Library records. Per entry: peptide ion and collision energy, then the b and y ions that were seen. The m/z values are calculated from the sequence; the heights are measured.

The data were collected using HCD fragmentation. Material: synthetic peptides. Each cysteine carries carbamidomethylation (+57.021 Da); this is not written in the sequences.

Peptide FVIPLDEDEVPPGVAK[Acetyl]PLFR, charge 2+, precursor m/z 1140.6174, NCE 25
175.119	1	y1
247.144	9	b2
360.228	2	b3
532.324	12	y4
562.335	3	y10++
702.430	2	y5
773.467	4	y6
814.435	1	b7
961.007	22	y17++
1017.549	4	y18++
1026.609	5	y9
1058.504	6	b9
1123.662	100	y10
1157.573	21	b10
1222.731	5	y11
1351.773	2	y12
1466.800	2	y13
1595.843	1	y14
1921.007	2	y17

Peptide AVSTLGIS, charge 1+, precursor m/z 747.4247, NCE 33
171.113	100	b2
258.145	42	b3
276.155	8	y3
359.193	80	b4
389.239	10	y4
472.277	27	b5
490.287	3	y5
529.298	42	b6
642.382	8	b7

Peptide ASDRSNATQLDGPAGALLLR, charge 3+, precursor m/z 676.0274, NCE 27
159.076	5	b2
175.119	15	y1
288.203	12	y2
351.662	5	b7++
401.287	15	y3
402.186	12	b8++
405.763	83	y8++
430.204	2	b4
434.274	30	y9++
466.215	38	b9++
514.371	25	y4
522.757	20	b10++
548.330	8	y11++
580.271	15	b11++
585.408	22	y5
608.781	15	b12++
631.279	15	b6
642.430	85	y6
657.308	18	b13++
692.826	2	b14++
702.317	45	b7
713.467	30	y7
803.364	40	b8
810.520	80	y8
867.541	95	y9
931.423	73	b9
982.568	100	y10
1044.507	15	b10
1095.652	30	y11
1159.534	35	b11
1216.555	32	b12
1223.711	5	y12

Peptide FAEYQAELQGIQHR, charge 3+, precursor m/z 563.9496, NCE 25
175.119	4	y1
219.113	34	b2
305.675	2	y5++
312.178	5	y2
348.155	12	b3
369.704	2	y6++
426.246	4	y7++
440.236	8	y3
490.767	3	y8++
511.219	2	b4
526.286	15	y9++
590.315	18	y10++
610.342	18	y5
639.277	2	b5
671.847	51	y11++
710.314	2	b6
736.368	100	y12++
738.401	10	y6
771.887	42	y13++
839.357	3	b7
851.485	6	y7
952.441	1	b8
980.527	4	y8
1051.564	5	y9

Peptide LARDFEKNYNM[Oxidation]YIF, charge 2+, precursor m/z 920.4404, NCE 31
279.170	16	y2
341.230	24	b3
456.257	30	b4
487.756	7	b8++
569.288	14	b9++
603.325	29	b5
626.309	10	b10++
692.816	11	y10++
699.827	37	b11++
732.367	100	b6
781.359	32	b12++
837.901	21	b13++
860.462	52	b7
974.505	36	b8
1137.569	32	b9
1251.612	35	b10

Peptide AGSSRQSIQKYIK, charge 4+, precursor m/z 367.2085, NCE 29
129.066	39	b2
147.113	100	y1
260.197	65	y2
423.260	86	y3
446.589	56	y11+++
459.231	20	b5
465.597	83	y12+++
551.355	67	y4
625.864	70	y10++
679.414	68	y5

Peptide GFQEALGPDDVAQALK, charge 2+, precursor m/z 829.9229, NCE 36
147.113	15	y1
205.097	28	b2
260.197	15	y2
331.234	21	y3
333.156	32	b3
459.293	27	y4
462.198	22	b4
478.756	3	y9++
530.330	46	y5
533.235	17	b5
629.398	24	y6
646.320	4	b6
703.341	1	b7
744.425	17	y7
859.452	5	y8
956.505	47	y9
1013.526	100	y10
1126.610	30	y11
1197.647	14	y12
1326.690	5	y13

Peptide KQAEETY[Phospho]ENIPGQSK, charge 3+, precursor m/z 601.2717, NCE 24
234.145	2	y2
258.642	15	y5++
315.184	2	y6++
419.225	4	y4
457.241	2	b4
465.684	2	b7++
516.278	100	y5
530.205	6	b8++
586.283	5	b5
587.227	26	b9++
629.362	4	y6
643.769	22	b10++
687.331	4	b6
743.405	5	y7
872.447	2	y8
930.360	7	b7
1059.403	7	b8
1173.446	31	b9
1286.530	6	b10